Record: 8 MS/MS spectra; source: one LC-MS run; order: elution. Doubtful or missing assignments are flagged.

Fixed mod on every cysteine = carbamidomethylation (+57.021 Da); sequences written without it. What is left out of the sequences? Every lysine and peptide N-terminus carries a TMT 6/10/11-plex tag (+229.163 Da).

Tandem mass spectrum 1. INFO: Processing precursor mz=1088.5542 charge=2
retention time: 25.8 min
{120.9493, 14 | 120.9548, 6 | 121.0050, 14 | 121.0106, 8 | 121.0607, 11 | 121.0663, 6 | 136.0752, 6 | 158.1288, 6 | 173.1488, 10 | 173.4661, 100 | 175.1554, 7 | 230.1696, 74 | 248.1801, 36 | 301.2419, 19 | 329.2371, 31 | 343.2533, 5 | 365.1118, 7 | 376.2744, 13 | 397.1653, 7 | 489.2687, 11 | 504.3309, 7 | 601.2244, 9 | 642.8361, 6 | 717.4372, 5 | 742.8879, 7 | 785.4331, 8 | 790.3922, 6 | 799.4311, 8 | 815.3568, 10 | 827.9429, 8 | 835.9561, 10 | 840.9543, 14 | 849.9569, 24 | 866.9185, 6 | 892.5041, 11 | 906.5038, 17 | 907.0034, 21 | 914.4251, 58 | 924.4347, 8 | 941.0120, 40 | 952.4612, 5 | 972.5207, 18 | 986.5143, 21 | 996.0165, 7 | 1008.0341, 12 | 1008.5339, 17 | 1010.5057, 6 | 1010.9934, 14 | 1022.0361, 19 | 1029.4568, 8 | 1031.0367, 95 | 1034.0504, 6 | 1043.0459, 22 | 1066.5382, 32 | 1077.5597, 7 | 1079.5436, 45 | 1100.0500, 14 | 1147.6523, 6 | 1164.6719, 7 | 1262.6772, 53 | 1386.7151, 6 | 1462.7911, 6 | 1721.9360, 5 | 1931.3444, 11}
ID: unidentified
Measured neutral mass: 2175.094 Da

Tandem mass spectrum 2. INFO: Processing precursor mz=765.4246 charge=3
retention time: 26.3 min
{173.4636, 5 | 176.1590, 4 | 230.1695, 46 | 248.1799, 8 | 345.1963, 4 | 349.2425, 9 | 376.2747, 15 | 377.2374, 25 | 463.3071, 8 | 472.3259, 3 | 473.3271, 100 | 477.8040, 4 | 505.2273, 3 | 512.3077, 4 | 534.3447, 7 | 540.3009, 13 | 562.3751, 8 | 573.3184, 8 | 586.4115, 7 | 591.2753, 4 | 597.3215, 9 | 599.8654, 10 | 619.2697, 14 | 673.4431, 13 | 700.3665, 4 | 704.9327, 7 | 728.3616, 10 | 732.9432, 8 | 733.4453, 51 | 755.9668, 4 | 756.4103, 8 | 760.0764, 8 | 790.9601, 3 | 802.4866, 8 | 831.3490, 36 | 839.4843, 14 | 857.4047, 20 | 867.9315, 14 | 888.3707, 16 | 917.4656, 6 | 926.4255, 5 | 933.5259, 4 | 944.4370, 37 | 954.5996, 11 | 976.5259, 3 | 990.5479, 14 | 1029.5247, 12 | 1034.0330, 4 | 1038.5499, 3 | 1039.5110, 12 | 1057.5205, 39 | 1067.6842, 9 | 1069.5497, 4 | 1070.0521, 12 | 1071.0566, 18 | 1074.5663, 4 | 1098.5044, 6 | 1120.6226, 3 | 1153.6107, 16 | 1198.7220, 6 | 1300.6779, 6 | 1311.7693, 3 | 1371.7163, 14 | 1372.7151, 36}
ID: no reliable match
Measured neutral mass: 2293.252 Da

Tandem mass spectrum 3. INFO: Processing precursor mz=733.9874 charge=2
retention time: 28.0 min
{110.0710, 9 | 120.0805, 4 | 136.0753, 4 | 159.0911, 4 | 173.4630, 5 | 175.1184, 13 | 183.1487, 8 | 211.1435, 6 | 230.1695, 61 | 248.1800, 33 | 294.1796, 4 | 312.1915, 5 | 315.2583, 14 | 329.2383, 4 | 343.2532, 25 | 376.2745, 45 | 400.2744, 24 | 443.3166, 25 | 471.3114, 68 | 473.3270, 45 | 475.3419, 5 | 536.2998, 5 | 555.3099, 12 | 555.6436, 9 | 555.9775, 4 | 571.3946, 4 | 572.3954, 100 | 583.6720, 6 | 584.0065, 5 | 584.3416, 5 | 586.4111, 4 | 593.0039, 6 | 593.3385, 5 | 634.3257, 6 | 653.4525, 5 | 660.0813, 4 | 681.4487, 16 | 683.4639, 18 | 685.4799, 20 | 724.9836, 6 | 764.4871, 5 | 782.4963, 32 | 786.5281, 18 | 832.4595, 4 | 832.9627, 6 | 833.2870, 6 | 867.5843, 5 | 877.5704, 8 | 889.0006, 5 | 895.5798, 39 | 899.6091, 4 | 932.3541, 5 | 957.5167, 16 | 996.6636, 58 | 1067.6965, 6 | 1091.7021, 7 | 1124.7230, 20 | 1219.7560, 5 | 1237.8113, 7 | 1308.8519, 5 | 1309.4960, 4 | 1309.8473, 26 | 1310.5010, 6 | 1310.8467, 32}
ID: LGAPLTLPVK
Confidence in the match: confident, 99%
Formula: C64[13C]8H125N13[15N]2O16
Protein match: Hydrolase-like protein (CTHT_0049390, G0SB94)
Measured neutral mass: 1465.960 Da
Peptide ends: one end was not made by the enzyme
Marked peaks: [(376.27, "y1"), (475.34, "y2"), (572.40, "y3"), (685.48, "y4"), (786.53, "y5"), (899.61, "y6"), (996.66, "y7"), (1067.70, "y8"), (1124.72, "y9"), (343.25, "b1"), (400.27, "b2"), (471.31, "b3"), (681.45, "b5"), (782.50, "b6"), (895.58, "b7"), (1091.70, "b9"), (764.49, "b6-H2O"), (877.57, "b7-H2O"), (315.26, "a1"), (443.32, "a3"), (653.45, "a5"), (867.58, "a7"), (724.98, "precursor-H2O++"), (183.15, "int(PL-CO)"), (211.14, "int(PL)"), (294.18, "int(PLT-H2O)"), (312.19, "int(PLT)"), (230.17, "cleaved tag")]

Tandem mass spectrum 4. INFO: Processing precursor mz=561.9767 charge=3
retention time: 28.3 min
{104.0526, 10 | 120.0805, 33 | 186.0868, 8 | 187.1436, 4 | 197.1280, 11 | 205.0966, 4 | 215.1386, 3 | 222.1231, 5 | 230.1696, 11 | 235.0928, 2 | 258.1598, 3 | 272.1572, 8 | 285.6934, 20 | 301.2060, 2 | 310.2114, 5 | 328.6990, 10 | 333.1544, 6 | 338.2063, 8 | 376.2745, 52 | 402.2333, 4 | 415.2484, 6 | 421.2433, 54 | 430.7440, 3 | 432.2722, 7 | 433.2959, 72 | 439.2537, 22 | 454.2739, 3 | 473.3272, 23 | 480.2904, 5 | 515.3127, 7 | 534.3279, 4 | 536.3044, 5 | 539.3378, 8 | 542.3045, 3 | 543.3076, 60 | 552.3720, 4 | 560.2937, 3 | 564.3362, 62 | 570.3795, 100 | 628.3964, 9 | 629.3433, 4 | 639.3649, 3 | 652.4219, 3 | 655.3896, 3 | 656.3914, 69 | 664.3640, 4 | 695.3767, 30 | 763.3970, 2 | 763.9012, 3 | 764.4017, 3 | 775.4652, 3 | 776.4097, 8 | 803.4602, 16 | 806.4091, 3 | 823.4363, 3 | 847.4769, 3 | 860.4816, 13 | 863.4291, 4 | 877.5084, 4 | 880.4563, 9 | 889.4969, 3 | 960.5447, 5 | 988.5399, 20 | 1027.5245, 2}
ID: ANQLFGQMMGK as its M+1 isotope
Confidence in the match: confident, 99%
Formula: C68[13C]8H125N17[15N]2O19S2
Protein match: Altered inheritance of mitochondria protein 41 (AIM41, G0S860)
Measured neutral mass: 1682.908 Da (M+1 peak)
Marked peaks: [(376.27, "y1"), (433.30, "y2"), (564.34, "y3"), (695.38, "y4"), (823.44, "y5"), (880.46, "y6"), (1027.52, "y7"), (301.21, "b1"), (415.25, "b2"), (543.31, "b3"), (656.39, "b4"), (803.46, "b5"), (860.48, "b6"), (988.54, "b7"), (806.41, "y5-NH3"), (863.43, "y6-NH3"), (639.36, "b4-NH3"), (515.31, "a3"), (628.40, "a4"), (775.47, "a5"), (960.54, "a7"), (186.09, "int(GQ)"), (205.10, "int(FG)"), (333.15, "int(FGQ)"), (104.05, "immonium M"), (120.08, "immonium F"), (230.17, "cleaved tag")]

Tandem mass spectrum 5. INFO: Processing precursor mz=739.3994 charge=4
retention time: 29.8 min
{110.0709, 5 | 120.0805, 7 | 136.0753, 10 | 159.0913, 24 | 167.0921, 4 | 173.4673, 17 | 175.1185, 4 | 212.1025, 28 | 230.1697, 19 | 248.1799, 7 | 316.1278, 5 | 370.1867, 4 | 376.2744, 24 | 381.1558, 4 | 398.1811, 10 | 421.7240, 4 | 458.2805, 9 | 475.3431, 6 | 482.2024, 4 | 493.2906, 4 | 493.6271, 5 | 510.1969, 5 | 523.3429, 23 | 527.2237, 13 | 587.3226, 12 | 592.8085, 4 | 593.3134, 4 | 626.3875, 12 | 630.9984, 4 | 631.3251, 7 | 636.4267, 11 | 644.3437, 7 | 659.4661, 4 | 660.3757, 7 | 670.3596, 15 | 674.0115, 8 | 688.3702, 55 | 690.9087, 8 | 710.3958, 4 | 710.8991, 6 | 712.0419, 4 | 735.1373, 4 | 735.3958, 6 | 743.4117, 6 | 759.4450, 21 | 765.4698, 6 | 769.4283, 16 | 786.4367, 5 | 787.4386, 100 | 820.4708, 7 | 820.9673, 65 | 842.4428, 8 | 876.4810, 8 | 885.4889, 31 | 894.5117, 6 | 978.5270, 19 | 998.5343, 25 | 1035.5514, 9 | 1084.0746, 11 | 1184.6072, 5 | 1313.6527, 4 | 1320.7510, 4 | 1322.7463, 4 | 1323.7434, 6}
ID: LDETVPNWEYPEKEEIFK as its M+1 isotope
Confidence in the match: confident, 99%
Formula: C129[13C]12H212N25[15N]3O40
Protein match: CRAL-TRIO domain-containing protein (CTHT_0016350, G0S286)
Measured neutral mass: 2953.568 Da (M+1 peak)
Marked peaks: [(376.27, "y1"), (523.34, "y2"), (636.43, "y3"), (765.47, "y4"), (894.51, "y5"), (626.39, "y6++"), (690.91, "y7++"), (493.29, "y8+++"), (820.97, "y9++"), (885.49, "y10++"), (978.53, "y11++"), (1035.55, "y12++"), (1084.07, "y13++"), (458.28, "b2"), (587.32, "b3"), (688.37, "b4"), (787.44, "b5"), (998.53, "b7"), (1184.61, "b8"), (1313.65, "b9"), (876.48, "y10-H2O++"), (670.36, "b4-H2O"), (769.43, "b5-H2O"), (660.38, "a4"), (759.45, "a5"), (212.10, "int(PN)"), (316.13, "int(WE)"), (398.18, "int(PNW)"), (527.22, "int(PNWE)"), (842.44, "int(PEKEE)"), (120.08, "immonium F"), (136.08, "immonium Y"), (159.09, "immonium W"), (230.17, "cleaved tag"), (493.63, "y8+++ iso1")]

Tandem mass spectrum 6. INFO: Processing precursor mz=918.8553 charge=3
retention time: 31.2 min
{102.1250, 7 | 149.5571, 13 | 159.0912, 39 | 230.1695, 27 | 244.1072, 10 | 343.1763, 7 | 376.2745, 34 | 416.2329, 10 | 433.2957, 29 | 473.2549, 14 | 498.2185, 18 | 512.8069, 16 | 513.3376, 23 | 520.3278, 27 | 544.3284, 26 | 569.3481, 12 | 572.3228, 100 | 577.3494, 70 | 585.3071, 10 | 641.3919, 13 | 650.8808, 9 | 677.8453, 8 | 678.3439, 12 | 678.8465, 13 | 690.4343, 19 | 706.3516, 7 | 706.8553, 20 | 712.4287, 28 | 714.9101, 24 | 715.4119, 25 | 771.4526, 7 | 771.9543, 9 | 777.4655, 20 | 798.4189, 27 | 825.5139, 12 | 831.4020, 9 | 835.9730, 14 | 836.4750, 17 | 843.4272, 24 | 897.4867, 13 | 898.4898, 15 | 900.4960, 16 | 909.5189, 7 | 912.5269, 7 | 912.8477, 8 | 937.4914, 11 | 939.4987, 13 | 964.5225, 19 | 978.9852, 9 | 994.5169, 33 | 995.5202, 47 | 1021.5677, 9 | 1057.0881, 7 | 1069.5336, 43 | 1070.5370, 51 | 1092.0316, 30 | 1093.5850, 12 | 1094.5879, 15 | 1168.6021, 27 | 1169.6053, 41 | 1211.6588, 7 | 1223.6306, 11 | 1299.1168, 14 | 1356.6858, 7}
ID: RPTLQAQLYQLEEQLAQHK as its M+2 isotope
Confidence in the match: confident, 98%
Formula: C117[13C]8H204N32[15N]2O35
Protein match: YAG7-like dimerisation domain-containing protein (CTHT_0006480, G0RYF2)
Measured neutral mass: 2753.544 Da (M+2 peak)
Marked peaks: [(376.27, "y1"), (513.34, "y2"), (641.39, "y3"), (712.43, "y4"), (1211.66, "y8"), (825.51, "b5"), (512.81, "b7++"), (569.35, "b8++"), (650.88, "b9++"), (714.91, "b10++"), (771.45, "b11++"), (835.97, "b12++"), (900.50, "b13++"), (964.52, "b14++"), (230.17, "cleaved tag"), (715.41, "b10++ iso1"), (771.95, "b11++ iso1"), (836.48, "b12++ iso1")]

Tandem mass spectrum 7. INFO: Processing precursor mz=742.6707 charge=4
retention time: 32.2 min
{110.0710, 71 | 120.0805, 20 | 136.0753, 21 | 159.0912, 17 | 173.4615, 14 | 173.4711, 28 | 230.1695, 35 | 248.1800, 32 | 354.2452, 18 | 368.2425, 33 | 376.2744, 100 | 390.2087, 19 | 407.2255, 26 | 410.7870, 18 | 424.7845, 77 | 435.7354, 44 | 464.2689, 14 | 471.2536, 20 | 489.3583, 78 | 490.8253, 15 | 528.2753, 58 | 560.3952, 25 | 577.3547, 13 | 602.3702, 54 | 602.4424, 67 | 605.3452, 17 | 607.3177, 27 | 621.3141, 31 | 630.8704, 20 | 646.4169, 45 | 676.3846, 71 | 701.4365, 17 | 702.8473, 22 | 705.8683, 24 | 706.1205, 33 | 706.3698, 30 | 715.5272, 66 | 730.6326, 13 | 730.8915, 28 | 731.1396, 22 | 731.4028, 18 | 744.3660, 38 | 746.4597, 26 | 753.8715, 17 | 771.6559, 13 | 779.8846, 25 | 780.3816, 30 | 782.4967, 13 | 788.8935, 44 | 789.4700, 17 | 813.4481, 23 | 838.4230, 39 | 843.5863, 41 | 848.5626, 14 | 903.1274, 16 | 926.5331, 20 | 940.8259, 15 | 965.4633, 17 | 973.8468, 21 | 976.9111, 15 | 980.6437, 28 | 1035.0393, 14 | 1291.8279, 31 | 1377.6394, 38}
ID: DFIAHGANWYTAVPTIHQILLK as its M+1 isotope
Confidence in the match: confident, 99%
Formula: C135[13C]8H218N32[15N]2O34
Protein match: Coenzyme A synthetase-like protein (CTHT_0063670, G0SEG5)
Measured neutral mass: 2966.654 Da (M+1 peak)
Marked peaks: [(376.27, "y1"), (489.36, "y2"), (602.44, "y3"), (715.53, "y4"), (843.59, "y5"), (980.64, "y6"), (490.83, "y6++"), (1291.83, "y9"), (646.42, "y9++"), (605.35, "b3"), (676.38, "b4"), (813.45, "b5"), (407.23, "b5++"), (435.74, "b6++"), (471.25, "b7++"), (528.28, "b8++"), (621.31, "b9++"), (702.85, "b10++"), (788.89, "b12++"), (838.42, "b13++"), (744.37, "b11-H2O++"), (779.88, "b12-H2O++"), (780.38, "b12-NH3++"), (464.27, "a2"), (577.35, "a3"), (110.07, "immonium H"), (120.08, "immonium F"), (136.08, "immonium Y"), (159.09, "immonium W"), (230.17, "cleaved tag")]

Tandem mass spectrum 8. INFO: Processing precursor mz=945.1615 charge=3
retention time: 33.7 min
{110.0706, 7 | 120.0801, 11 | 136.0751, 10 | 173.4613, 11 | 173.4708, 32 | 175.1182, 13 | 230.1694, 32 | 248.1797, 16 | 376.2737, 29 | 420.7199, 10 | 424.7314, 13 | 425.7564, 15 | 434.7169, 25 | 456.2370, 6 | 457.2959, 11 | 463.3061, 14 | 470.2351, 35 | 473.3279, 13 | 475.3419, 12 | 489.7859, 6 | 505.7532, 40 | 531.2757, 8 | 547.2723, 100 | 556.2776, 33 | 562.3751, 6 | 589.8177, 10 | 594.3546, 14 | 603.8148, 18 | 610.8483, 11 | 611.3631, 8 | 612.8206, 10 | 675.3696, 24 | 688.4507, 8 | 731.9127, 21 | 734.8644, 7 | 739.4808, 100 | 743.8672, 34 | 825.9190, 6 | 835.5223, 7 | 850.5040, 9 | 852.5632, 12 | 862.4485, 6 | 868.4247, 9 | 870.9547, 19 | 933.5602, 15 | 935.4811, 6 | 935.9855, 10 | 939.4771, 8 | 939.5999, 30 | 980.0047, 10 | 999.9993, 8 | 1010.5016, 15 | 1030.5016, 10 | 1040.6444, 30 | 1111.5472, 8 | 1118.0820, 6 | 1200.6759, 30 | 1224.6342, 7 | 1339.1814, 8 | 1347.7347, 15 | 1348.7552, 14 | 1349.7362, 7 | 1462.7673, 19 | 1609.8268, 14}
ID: NLHGGCAATLFDFCTSIPLALVAR
Confidence in the match: confident, 99%
Formula: C123[13C]4H202N33[15N]O35S2
Protein match: Thioesterase domain-containing protein (CTHT_0030310, G0S3R1)
Measured neutral mass: 2832.463 Da
Marked peaks: [(175.12, "y1"), (739.48, "y7"), (852.56, "y8"), (939.60, "y9"), (1040.64, "y10"), (1200.68, "y11"), (1347.73, "y12"), (1462.77, "y13"), (1609.83, "y14"), (457.30, "b2"), (594.35, "b3"), (868.42, "b6"), (434.72, "b6++"), (470.24, "b7++"), (1010.50, "b8"), (505.75, "b8++"), (1111.55, "b9"), (556.28, "b9++"), (1224.63, "b10"), (612.82, "b10++"), (743.87, "b12++"), (547.27, "b9-H2O++"), (603.81, "b10-H2O++"), (734.86, "b12-H2O++"), (110.07, "immonium H"), (120.08, "immonium F"), (230.17, "cleaved tag")]

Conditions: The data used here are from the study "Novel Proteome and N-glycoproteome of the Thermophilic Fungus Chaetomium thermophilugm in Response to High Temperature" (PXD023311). Origin (species): Thermochaetoides thermophila. Recorded for this sample: strain: CGMCC 3.17990; material: mycelium; medium: CCM medium; time: 3 days growth; temperature: 30, 50 and 55 °C mixed in one TMT set; fraction: 14. Enzymatic digestion was performed using trypsin. The instrument was Q Exactive Plus, and the fragmentation method was HCD.